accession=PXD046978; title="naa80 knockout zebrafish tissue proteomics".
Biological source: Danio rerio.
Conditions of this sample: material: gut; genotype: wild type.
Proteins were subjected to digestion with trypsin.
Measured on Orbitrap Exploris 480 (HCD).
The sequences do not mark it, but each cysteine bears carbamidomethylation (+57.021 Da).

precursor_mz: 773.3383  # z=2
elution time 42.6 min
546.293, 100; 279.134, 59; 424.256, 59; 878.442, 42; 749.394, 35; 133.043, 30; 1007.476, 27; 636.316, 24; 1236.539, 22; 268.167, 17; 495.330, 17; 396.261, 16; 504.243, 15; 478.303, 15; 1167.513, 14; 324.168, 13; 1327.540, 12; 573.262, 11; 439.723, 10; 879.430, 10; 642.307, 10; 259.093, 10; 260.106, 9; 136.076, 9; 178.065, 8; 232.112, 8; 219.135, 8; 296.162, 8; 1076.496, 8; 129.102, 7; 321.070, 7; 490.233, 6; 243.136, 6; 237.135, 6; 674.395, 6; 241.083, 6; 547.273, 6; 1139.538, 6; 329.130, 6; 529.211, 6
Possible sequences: {"VHSPSGALEECCVT": "99%"}
Modified residues: only the fixed ones; Precursor mass error: +1.4 ppm; Matched intensity: 34%; Bonds covered: 8 of 13; From protein: Filamin-A isoform X1 (flna, A0A8M3AYA1); Residues: 2274-2287; Observed mass: 1544.662 Da; Cleavage: one end was not made by the enzyme; Residues whose order the peaks leave open: V1-H2, P4-A7, V13-T14
Fragment ions: y2+ at 219.135; b2+ at 237.135; b3+ at 324.168; b7+ at 636.316; b8+ at 749.394; b9+ at 878.442; b9++ at 439.723; b10+ at 1007.476; b10++ at 504.243; b11+ at 1167.513; b12+ at 1327.540; immonium C(cam) at 133.043